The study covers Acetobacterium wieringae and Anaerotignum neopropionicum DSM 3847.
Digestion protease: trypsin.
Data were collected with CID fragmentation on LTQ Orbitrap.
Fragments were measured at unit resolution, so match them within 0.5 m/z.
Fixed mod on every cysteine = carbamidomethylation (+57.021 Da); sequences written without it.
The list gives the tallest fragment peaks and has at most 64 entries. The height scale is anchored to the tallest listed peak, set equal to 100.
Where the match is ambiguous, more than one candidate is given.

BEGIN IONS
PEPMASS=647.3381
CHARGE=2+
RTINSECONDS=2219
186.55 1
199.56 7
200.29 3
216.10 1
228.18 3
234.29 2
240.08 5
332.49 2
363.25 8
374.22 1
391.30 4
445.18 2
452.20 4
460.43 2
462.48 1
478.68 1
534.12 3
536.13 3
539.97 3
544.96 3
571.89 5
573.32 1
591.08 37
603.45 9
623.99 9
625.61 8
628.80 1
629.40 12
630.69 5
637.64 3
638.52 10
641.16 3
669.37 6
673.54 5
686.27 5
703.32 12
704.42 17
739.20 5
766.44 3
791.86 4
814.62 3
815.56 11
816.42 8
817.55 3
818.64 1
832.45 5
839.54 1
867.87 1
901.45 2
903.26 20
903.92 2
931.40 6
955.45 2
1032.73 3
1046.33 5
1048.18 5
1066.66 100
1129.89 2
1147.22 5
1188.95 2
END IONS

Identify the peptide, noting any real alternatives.
NIYAQIIDDTK, very high

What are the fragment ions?
591.08 -> y5+ | 704.42 -> y6+ | 832.45 -> y7+ | 903.26 -> y8+ | 452.20 -> y8++ | 1066.66 -> y9+ | 228.18 -> b2+ | 391.30 -> b3+ | 703.32 -> b6+ | 931.40 -> b8+ | 1046.33 -> b9+ | 815.56 -> y7-NH3+ | 445.18 -> b4-NH3+ | 638.52 -> parent-H2O++